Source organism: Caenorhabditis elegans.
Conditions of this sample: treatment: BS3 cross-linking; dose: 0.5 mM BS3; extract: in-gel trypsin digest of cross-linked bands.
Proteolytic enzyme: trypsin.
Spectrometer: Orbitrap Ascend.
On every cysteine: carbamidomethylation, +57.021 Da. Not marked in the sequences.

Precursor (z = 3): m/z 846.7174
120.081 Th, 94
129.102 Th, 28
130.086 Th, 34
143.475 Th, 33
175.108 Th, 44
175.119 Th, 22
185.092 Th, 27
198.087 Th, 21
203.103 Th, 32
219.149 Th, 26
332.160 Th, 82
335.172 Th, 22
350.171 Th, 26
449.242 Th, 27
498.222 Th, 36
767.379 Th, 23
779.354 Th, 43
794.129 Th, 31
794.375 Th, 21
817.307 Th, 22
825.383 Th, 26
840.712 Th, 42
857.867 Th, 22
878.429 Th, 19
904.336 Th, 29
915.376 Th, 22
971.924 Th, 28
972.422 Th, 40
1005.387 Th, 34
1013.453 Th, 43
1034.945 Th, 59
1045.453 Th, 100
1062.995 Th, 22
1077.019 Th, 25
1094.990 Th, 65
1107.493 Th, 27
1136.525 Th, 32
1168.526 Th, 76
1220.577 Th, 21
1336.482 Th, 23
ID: TTFVFLDHLKDTDTSGM[Oxidation]DSTM[Dioxidation]K (prob. 85%)
Elemental formula: C107H168N26O41S2 | Precursor mass error: +0.1 ppm | Intensity explained: 77% | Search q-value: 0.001 | Species: Caenorhabditis elegans | Order taken from the database: H8-K10, D11-D13, G16-D18, S19-K22
Marked peaks: y18++ 1045.453, immonium F 120.081, b3-H2O 332.160, y20++ 1168.526, y19++ 1094.990, a2 175.108, y18-CH4SO++ 1013.453, y20+++ 779.354, p-H2O+++ 840.712, y17++ M+1 972.422, y4 498.222, y9 1005.387, y1-NH3 130.086, y20-CH4SO++ 1136.525, b2 203.103, y8 904.336, y17++ 971.924, y1-H2O 129.102, b4 449.242, b2-H2O 185.092, b3 350.171, p-CH4SO+++ 825.383, y12 1336.482, b13++ 767.379, y19-CH4SO++ 1062.995, y7 817.307, y16++ 915.376, y15++ 857.867